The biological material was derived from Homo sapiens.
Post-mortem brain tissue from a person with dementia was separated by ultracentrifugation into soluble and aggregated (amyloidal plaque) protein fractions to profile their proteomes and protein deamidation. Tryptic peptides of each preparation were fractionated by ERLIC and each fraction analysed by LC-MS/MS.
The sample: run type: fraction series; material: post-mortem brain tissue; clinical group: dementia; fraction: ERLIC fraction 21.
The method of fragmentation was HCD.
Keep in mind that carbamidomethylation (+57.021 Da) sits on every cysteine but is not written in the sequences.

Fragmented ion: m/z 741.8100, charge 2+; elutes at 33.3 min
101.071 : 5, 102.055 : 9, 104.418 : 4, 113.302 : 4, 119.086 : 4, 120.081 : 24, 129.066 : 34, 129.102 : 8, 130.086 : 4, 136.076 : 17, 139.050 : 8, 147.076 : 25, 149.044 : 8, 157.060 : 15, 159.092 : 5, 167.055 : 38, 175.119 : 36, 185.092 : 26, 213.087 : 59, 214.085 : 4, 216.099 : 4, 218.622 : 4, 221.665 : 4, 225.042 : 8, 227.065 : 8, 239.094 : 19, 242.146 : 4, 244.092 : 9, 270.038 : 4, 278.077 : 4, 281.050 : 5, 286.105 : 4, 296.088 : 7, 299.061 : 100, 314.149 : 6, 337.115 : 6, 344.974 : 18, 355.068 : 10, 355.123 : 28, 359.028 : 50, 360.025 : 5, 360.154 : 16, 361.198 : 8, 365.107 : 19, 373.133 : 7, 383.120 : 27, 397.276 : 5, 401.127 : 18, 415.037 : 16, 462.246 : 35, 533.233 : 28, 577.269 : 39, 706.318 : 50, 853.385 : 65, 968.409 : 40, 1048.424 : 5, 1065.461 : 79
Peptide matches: {"QDSSPDFEDTWR": "99%"}
Monoisotopic mass: 1481.6059 Da
Mass error: -0.3 ppm
Share of listed intensity explained: 51%
Bond coverage: 9 of 11
Protein: Ubiquinone biosynthesis protein COQ9, mitochondrial (COQ9, O75208)
Position in protein: 260-271
Taxon: Homo sapiens
Neutral mass: 1481.605 Da
Residues whose order the peaks leave open: Q1-D2
Fragment ions: {"y1": 175.119, "y2": 361.198, "y3": 462.246, "y4": 577.269, "y5": 706.318, "y6": 853.385, "y7": 968.409, "y8": 1065.461, "y8^2": 533.233, "b2": 244.092, "y8-NH3": 1048.424, "b2-NH3": 227.065, "b4-NH3": 401.127, "a1": 101.071, "a2": 216.099, "internal SP": 185.092, "internal PD": 213.087, "internal PDF": 360.154, "immonium E": 102.055, "immonium F": 120.081, "immonium W": 159.092}